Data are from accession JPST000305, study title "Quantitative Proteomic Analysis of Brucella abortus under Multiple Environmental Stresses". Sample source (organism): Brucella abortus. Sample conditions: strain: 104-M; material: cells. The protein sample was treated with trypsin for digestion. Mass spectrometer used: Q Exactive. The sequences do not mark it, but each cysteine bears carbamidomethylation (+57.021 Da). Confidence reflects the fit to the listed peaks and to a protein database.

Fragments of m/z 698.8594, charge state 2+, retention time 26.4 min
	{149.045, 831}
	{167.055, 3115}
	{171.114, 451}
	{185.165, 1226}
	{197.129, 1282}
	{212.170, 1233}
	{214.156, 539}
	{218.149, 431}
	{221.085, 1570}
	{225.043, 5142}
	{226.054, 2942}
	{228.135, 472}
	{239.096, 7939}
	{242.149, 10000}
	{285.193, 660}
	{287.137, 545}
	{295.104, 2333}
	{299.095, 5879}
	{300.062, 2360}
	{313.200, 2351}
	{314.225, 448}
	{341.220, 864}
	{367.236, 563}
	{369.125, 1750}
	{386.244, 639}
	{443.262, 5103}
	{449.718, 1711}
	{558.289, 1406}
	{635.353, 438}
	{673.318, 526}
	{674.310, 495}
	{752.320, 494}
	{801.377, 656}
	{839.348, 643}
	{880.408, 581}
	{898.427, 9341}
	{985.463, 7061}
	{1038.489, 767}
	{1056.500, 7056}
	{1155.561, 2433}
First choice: GAIVASPQDDGPAAK, 99%
Modified residues: none; Elemental formula: C59H97N17O22; Monoisotopic mass: 1395.6994 Da; Precursor mass error: +3.5 ppm; Explained intensity: 52%; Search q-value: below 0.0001; Protein match: Probable periplasmic serine endoprotease DegP-like (htrA, P0C114); Protein's organism: Brucella abortus; Precursor neutral mass: 1395.704 Da; Order taken from the database: G1-I3, P12-A13, A14-K15
Annotation: internal-VA at 171.11; a3+ at 214.16; y2+ at 218.15; b3+ at 242.15; b4+ at 341.22; y4+ at 386.24; y5+ at 443.26; y9++ at 449.72; y6+ at 558.29; y7+ at 673.32; y8+ at 801.38; y9+ at 898.43; y10+ at 985.46; y11-H2O+ at 1038.49; y11+ at 1056.50; y12+ at 1155.56